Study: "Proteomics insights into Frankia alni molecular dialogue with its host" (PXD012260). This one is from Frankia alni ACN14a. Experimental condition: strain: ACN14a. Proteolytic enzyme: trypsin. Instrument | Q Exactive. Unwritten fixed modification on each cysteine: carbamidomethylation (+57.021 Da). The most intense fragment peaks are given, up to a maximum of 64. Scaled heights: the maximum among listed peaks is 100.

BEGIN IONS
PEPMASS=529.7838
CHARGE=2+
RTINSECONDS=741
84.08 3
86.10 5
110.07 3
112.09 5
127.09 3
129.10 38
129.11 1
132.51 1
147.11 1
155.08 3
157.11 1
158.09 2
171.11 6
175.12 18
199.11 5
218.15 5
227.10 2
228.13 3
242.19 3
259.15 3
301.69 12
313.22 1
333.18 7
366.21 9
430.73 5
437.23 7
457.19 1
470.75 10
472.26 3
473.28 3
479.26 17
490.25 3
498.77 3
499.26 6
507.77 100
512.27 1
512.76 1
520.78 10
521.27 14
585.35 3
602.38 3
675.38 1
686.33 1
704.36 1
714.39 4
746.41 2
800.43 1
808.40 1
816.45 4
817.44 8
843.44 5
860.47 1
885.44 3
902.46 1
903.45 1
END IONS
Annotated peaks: 175.12 = y1, 479.26 = y8²⁺, 521.27 = parent-NH3²⁺, 301.69 = y5²⁺, 470.75 = y8-NH3²⁺, 520.78 = parent-H2O²⁺, 366.21 = y6²⁺, 171.11 = a2, 112.09 = imm(R-NH3), 843.44 = y7-NH3, 86.10 = imm(L/I), 430.73 = y7²⁺, 199.11 = b2, 714.39 = y6-NH3, 602.38 = y5, 585.35 = y5-NH3, 472.26 = y4-NH3, 158.09 = y1-NH3, 129.11 = imm(R), 157.11 = y1-H2O, 457.19 = b4
Leading candidate: TPEEIRTGR
Reliability: 99%
Close rivals: none found
Modified residues: none | Molecular formula: C43H75N15O16 | Precursor mass error: +1.3 ppm | Bonds covered: 5 of 8 | Observed mass: 1057.553 Da